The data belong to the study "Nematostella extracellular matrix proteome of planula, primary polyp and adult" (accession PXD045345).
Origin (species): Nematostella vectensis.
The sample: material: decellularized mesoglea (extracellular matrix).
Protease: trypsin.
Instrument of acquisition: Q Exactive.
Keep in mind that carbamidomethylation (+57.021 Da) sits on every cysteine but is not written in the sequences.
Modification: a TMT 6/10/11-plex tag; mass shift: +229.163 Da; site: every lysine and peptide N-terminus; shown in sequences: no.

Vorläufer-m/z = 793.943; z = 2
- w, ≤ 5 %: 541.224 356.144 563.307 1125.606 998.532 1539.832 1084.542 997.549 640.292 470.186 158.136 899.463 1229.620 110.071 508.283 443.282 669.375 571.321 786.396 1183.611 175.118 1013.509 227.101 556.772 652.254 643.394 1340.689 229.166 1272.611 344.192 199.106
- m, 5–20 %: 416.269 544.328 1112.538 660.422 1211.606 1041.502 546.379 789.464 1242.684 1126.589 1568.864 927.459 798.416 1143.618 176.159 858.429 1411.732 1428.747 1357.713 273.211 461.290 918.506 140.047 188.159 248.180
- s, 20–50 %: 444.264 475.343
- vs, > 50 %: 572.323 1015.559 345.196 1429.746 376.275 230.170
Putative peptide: DVQPEENAVK
Posterior probability: 0.99
Modifications: only the fixed ones
Calculated mass: 1585.8717 Da
Cleavages seen: 9 of 9
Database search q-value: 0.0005
Protein: Complement component C3 (NvC3-1, B9X080)
Position in protein: 440-449
Measured neutral mass: 1585.871 Da
Fragment assignments: 199.106 is PE-CO internal | 227.101 is PE internal | 230.170 is intact tag | 345.196 is b1 | 356.144 is PEE internal | 376.275 is y1 | 416.269 is a2 | 444.264 is b2 | 470.186 is PEEN internal | 475.343 is y2 | 508.283 is y7²⁺ | 541.224 is PEENA internal | 544.328 is a3 | 546.379 is y3 | 563.307 is y8-H2O²⁺ | 572.323 is b3 | 640.292 is PEENAV internal | 643.394 is y4-NH3 | 660.422 is y4 | 669.375 is b4 | 789.464 is y5 | 798.416 is b5 | 899.463 is a6 | 918.506 is y6 | 927.459 is b6 | 997.549 is y7-H2O | 998.532 is y7-NH3 | 1013.509 is a7 | 1015.559 is y7 | 1041.502 is b7 | 1084.542 is a8 | 1112.538 is b8 | 1125.606 is y8-H2O | 1126.589 is y8-NH3 | 1143.618 is y8 | 1183.611 is a9 | 1211.606 is b9 | 1242.684 is y9